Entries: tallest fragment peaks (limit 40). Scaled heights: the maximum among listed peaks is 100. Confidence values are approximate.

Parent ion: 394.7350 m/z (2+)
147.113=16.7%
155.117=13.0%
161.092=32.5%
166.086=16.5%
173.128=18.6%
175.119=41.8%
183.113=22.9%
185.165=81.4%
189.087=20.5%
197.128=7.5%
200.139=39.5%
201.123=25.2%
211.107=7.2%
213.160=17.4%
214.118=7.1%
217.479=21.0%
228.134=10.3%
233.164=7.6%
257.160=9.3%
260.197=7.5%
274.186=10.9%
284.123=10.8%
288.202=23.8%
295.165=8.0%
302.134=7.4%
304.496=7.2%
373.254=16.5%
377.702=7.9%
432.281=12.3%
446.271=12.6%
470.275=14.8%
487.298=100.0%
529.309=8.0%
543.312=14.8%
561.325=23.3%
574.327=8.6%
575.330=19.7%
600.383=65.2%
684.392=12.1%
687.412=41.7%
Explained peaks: 487.298 is y_4; 600.383 is y_5; 175.119 is y_1; 687.412 is y_6; 200.139 is internal IN-CO; 161.092 is a_2; 201.123 is internal SI; 183.113 is internal SI-H2O; 189.087 is b_2; 173.128 is internal SI-CO; 373.254 is y_3; 470.275 is y_4-NH3; 274.186 is y_2; 228.134 is internal IN; 257.160 is y_2-NH3; 214.118 is internal NV
Proposed peptide: TSINVVR
Reliability: very strong, 98%
Next best: none close
Theoretical neutral mass: 787.4552 Da; Precursor error: +0.3 ppm; Share of listed intensity explained: 56%; Neutral mass: 787.455 Da

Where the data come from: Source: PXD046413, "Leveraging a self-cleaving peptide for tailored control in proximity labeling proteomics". Species: Homo sapiens. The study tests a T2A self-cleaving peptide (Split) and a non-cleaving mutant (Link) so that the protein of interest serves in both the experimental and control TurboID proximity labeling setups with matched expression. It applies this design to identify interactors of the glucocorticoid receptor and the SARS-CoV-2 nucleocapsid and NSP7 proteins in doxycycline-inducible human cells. Conditions of this sample: material: cells; extract: streptavidin pull-down of biotinylated proteins. Proteins were subjected to digestion with trypsin. Instrument of acquisition: Q Exactive HF. The software merged each recognised isotope cluster into one peak at charge 1.